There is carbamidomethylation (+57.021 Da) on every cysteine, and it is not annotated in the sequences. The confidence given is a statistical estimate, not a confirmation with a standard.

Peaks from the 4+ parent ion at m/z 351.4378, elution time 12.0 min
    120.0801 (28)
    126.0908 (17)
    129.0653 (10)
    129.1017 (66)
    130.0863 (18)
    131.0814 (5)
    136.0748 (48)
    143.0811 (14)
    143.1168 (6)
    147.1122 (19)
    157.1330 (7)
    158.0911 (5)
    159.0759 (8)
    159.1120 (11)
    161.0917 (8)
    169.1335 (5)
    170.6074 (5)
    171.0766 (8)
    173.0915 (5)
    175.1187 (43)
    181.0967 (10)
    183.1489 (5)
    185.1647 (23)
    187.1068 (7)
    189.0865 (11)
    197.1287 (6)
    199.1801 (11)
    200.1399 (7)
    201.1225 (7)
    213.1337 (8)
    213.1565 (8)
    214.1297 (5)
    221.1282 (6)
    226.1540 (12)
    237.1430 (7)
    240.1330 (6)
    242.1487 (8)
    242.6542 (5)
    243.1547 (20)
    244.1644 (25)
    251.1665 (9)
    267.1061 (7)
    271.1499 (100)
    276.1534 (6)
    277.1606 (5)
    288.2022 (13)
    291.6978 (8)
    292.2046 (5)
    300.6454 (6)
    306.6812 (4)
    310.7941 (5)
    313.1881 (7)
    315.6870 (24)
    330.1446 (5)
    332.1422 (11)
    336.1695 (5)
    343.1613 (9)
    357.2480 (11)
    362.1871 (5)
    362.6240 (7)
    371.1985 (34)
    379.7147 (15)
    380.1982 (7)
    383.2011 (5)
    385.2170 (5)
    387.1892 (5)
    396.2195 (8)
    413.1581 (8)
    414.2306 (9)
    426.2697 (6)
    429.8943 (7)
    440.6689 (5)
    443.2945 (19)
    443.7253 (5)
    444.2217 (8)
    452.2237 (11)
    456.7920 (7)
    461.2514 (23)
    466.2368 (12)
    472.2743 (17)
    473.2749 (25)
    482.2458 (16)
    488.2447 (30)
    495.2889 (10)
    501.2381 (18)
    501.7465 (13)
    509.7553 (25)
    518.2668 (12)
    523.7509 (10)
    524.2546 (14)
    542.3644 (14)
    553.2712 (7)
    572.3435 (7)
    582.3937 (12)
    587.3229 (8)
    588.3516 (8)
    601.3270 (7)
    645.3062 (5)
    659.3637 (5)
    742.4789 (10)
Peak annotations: y1 +R 175.1187 | y4 2+ +GLR 251.1665 | y5 2+ +E 315.6870 | y6 2+ +Q 379.7147 | y7 2+ +Y 461.2514 | y8 2+ +N 518.2668 | b2 +RG 214.1297 | b3 +G 271.1499 | b5 +PN 482.2458 | b6 +Y 645.3062 | b7 2+ +Q 387.1892 | y1-NH3 158.0911 | y4-NH3 2+ 242.6542 | y5-H2O 2+ 306.6812 | y6-NH3 2+ 371.1985 | y8-NH3 2+ 509.7553 | a3 243.1547 | immonium Y 136.0748
Leading candidate: RGGPNYQEGLRR
Certainty: 99%
Other contenders: none found
Theoretical neutral mass: 1401.7225 Da; Share of listed intensity explained: 32%; Stretches of unproven order: R1-G2, G9-R11

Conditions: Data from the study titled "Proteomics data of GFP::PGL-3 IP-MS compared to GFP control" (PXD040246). Origin (species): Caenorhabditis elegans. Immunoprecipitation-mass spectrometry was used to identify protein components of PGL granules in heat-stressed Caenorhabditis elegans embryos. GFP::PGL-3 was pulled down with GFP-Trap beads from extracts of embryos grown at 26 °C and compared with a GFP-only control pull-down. Experimental condition: material: embryos; treatment: heat stress (26 °C); extract: GFP-Trap immunoprecipitation. Digestion protease: trypsin. Instrument used: Orbitrap Exploris 480. Fragmentation used: HCD.